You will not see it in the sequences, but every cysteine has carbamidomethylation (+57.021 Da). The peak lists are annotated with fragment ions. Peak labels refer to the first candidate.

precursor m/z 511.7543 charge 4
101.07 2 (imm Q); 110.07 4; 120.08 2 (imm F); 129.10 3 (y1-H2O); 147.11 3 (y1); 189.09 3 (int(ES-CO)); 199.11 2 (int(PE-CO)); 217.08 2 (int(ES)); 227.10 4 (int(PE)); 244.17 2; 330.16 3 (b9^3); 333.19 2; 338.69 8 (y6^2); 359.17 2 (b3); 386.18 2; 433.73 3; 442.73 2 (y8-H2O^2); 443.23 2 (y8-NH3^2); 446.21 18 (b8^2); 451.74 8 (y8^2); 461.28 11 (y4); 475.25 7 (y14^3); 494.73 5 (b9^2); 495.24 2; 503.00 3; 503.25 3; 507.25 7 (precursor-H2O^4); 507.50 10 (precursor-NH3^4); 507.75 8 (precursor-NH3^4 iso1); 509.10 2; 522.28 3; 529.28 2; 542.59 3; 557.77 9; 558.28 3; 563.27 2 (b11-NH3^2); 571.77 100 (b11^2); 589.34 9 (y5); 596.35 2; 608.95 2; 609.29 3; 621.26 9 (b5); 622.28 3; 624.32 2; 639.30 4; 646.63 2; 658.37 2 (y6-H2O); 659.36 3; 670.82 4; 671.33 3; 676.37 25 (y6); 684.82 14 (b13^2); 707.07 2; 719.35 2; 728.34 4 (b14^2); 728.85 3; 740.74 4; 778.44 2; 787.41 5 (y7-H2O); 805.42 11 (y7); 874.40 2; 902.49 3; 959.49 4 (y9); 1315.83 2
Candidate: RDSFDGRGPPGPESQSRAK (99%)
Formula: C84H134N30O30
Theoretical neutral mass: 2042.9882 Da
Precursor error: -0.1 ppm
Source protein: Nuclear receptor coactivator 5 (NCOA5, Q9HCD5)
Observed mass: 2042.988 Da
Order not fixed by the main ion series: R1-S3, F4-D5, G6-G8, S16-A18

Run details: Taxonomy: Homo sapiens. The spectra were recorded with HCD fragmentation.